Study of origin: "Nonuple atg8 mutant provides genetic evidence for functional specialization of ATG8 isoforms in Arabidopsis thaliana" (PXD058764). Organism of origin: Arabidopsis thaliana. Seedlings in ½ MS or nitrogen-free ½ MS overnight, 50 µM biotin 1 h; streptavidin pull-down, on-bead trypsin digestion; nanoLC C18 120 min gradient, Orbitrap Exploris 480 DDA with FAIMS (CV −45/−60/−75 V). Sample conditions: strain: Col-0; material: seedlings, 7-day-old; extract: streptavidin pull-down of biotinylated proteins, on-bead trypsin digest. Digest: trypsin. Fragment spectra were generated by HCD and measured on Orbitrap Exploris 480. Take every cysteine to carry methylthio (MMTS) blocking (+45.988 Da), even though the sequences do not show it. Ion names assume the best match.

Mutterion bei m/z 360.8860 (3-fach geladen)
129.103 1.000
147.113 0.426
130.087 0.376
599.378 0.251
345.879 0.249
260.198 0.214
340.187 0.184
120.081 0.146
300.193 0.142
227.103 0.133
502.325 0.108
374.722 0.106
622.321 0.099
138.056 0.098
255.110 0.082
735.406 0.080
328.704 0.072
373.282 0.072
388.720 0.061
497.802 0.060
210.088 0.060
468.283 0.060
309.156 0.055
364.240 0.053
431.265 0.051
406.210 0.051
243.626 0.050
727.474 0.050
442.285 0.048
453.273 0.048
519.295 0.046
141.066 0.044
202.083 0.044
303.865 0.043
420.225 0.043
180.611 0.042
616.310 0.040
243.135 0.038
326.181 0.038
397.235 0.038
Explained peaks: 129.103: y1-H2O, 130.087: y1-NH3, 147.113: y1, 255.110: b3, 260.198: y2, 300.193: y5++, 340.187: int PEI, 364.240: y6++, 373.282: y3, 442.285: y8++, 453.273: int PEIL, 468.283: int KPEI, 502.325: y4, 599.378: y5, 727.474: y6
Plausible peptides:
1. NT(-h2o)GVKPEILK (85%)
Mods: dehydration on T2; Chemical formula: C49H85N13O14; Share of listed intensity explained: 64%; Cleavages seen: 8 of 9; Precursor neutral mass: 1079.636 Da